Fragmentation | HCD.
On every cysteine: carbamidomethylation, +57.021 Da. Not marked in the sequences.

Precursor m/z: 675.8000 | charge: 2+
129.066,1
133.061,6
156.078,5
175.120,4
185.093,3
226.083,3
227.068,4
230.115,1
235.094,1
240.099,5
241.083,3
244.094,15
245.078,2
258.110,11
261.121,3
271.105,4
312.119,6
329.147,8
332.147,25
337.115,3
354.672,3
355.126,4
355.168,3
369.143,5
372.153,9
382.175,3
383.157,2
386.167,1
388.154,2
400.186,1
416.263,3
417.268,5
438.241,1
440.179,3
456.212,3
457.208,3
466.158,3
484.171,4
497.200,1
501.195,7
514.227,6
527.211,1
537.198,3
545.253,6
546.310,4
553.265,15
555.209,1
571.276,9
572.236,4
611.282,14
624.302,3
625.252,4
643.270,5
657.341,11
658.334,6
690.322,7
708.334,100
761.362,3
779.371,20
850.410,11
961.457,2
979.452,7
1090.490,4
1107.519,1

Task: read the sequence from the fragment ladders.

The uncharged mass of the precursor at m/z 675.8000 (2+) is 1349.585 Da.

y series, C-terminal end first, starting from the mass of water plus a proton (19.018):
y1 156.078: +137.060 = H
y2 271.105: +115.027 = D
y4 457.208: +186.103 = tentatively S + V, order unknown
y5 514.227: +57.019 = G
y6 611.282: +97.055 = P
y7 708.334: +97.052 = P
y8 779.371: +71.037 = A
y9 850.410: +71.039 = A
y10 979.452: +129.042 = E
y11 1107.519: +128.067 = Q
The whole peptide (MH+) lies 243.07 above the last y ion, matching tentatively D + Q, or E + N, order unknown

Series: b; read from: N-terminus; start: a proton (1.007):
b2 244.094: +243.087 = tentatively D + Q, or E + N, or G + W, order unknown
b3 372.153: +128.059 = Q
b4 501.195: +129.042 = E
b5 572.236: +71.041 = A
b6 643.270: +71.034 = A

Sequence with mass gaps: <gap 243.087>QEAAPPG<gap 186.103>DH.

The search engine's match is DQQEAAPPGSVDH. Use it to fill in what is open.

DQ weighs 243.086, for the gap of 243.087.
SV weighs 186.100, for the gap of 186.103.
Peptide mass: 1349.585 Da (calculated).

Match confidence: good, 90%
Fragment ions: 156.078: y(1), 226.083: b(2)-H2O, 227.068: b(2)-NH3, 230.115: int(QE-CO), 240.099: int(QE-H2O), 244.094: b(2), 258.110: int(QE), 271.105: y(2), 329.147: int(QEA), 354.672: y(7) 2+, 355.126: b(3)-NH3, 372.153: b(3), 386.167: int(QQE), 400.186: int(QEAA), 456.212: int(PGSVD), 457.208: y(4), 484.171: b(4)-NH3, 501.195: b(4), 514.227: y(5), 545.253: y(11)-H2O 2+, 553.265: int(PPGSVD), 555.209: b(5)-NH3, 572.236: b(5), 611.282: y(6), 643.270: b(6), 690.322: y(7)-H2O, 708.334: y(7), 761.362: y(8)-H2O, 779.371: y(8), 850.410: y(9), 979.452: y(10), 1090.490: y(11)-NH3, 1107.519: y(11)